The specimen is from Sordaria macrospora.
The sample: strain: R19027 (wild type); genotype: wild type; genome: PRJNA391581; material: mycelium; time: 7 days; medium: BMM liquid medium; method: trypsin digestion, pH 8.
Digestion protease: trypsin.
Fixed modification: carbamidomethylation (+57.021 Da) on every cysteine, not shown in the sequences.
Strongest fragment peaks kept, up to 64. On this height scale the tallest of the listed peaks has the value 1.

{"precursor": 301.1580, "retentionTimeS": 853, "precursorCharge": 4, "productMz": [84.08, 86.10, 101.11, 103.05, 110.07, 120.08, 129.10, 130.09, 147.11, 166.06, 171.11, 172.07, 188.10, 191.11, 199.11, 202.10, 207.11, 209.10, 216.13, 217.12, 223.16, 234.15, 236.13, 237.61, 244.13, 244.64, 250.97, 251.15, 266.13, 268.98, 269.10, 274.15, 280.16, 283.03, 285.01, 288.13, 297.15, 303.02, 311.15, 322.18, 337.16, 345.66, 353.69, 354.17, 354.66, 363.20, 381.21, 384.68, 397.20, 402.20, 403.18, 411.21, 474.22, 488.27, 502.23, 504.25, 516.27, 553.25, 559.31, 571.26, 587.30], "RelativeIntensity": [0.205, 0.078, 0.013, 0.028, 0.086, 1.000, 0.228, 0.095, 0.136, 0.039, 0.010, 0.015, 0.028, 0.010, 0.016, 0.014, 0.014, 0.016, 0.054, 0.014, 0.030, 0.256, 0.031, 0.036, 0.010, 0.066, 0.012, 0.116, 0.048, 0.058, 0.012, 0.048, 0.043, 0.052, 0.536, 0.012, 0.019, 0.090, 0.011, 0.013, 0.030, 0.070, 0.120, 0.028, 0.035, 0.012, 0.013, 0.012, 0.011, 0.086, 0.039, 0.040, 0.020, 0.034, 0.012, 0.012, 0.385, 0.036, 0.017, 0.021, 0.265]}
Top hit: LHAGHAFSFSK
Probability: 99%
Modified residues: none
Precursor error: -0.9 ppm
Source protein: leucine--tRNA ligase (SMACR_08166, A0A8S8ZKG9)
Location: 90-100
Organism: Sordaria macrospora
Order not shown by the fragments: L1-H2, G4-H5, F7-S8
Assigned peaks: 120.08 imm(F); 516.27 b5; 587.30 b6; 234.15 y2; 129.10 y1-18; 84.08 imm(K-17); 147.11 y1; 251.15 b2; 130.09 y1-17; 402.20 b8-18^2+; 110.07 imm(H); 86.10 imm(L/I); 216.13 y2-18; 266.13 internal HAG; 411.21 b8^2+; 403.18 internal HAGH; 488.27 a5; 223.16 a2; 337.16 internal AGHA; 559.31 a6; 209.10 internal HA; 217.12 y2-17; 381.21 y3; 101.11 imm(K); 322.18 b3; 363.20 y3-18